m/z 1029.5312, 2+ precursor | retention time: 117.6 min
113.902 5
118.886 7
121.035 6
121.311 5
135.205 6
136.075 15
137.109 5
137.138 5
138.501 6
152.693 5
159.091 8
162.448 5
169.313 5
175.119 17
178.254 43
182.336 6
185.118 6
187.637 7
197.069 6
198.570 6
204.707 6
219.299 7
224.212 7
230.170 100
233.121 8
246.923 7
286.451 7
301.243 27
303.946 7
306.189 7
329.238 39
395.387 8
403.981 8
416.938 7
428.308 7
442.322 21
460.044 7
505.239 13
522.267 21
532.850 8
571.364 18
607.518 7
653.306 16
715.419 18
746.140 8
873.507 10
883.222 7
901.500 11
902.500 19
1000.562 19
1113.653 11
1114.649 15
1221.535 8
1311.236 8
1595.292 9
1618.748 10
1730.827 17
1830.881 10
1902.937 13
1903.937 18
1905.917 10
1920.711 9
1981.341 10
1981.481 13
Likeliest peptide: (+229.16)-VLEGSWVIYEMPSYR
Assignment confidence: 0.50
Runners-up: (+229.16)-VLEGSWVLYEMPSYR (confidence 0.50)
Measured neutral mass: 2057.048 Da
Fragment ions for the first candidate: 230.17: whole tag | 329.24: b1 | 301.24: a1 | 522.27: y4 | 442.32: b2 | 1000.56: b7 | 571.36: b3 | 715.42: b5 | 175.12: y1 | 653.31: y5 | 136.08: Y immonium | 505.24: y4-NH3 | 901.50: b6 | 1113.65: b8 | 873.51: a6 | 159.09: W immonium

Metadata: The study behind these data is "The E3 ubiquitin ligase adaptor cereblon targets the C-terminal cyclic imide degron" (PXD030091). The study's record names Homo sapiens and Bos taurus. Sample details: material: eye lens; extract: tryptic peptides, high-pH reversed-phase fraction; fraction: 4. Protein cleavage by trypsin. Acquisition: HCD on Orbitrap Fusion Lumos.